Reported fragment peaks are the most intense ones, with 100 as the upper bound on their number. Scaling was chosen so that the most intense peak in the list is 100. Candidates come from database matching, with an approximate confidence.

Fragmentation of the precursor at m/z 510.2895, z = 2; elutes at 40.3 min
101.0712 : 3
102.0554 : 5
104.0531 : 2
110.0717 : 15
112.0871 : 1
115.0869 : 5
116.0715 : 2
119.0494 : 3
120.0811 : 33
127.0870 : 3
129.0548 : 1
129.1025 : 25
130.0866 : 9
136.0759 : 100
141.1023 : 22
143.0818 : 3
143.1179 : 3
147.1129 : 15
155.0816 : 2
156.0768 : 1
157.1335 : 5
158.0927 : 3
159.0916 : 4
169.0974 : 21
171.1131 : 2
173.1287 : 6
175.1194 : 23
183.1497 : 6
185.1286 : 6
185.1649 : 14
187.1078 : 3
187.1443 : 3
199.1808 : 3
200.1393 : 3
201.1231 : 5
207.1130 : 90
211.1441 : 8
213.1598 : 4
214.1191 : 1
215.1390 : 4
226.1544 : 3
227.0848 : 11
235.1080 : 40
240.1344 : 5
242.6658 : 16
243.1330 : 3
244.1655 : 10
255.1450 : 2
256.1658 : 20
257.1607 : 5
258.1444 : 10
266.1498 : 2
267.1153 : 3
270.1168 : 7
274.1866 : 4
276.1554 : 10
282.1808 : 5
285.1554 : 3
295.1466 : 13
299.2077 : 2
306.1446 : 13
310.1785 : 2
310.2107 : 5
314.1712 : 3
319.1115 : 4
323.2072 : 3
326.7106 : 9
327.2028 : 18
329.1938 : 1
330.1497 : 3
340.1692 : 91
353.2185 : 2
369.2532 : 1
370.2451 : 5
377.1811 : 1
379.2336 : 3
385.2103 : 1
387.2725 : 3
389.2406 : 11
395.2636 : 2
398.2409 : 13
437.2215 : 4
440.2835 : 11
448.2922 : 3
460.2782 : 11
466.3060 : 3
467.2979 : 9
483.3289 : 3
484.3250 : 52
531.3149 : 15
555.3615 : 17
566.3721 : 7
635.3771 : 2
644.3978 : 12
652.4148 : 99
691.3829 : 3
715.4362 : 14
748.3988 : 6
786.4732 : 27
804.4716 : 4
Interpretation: AAPRPTPGPR, probability 0.55
Observed mass: 1018.564 Da
Ions assigned:
175.1194 y1 +R
329.1938 y3 +GP
143.0818 b2 +AA
240.1344 b3 +P
691.3829 b7
158.0927 y1-NH3
255.1450 y2-NH3
115.0869 a2
112.0871 imm R-NH3

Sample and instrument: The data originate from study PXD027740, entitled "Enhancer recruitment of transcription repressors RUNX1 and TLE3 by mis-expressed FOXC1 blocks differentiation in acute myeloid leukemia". Organism(s): Homo sapiens. Recorded for this sample: strain: Fujioka; material: cultured cells, crosslinked nuclear lysate; clinical group: acute myeloid leukemia; treatment: FOXC1 antibody pull-down; extract: RIME immunoprecipitate. Protease used: trypsin. Measured on Q Exactive (HCD).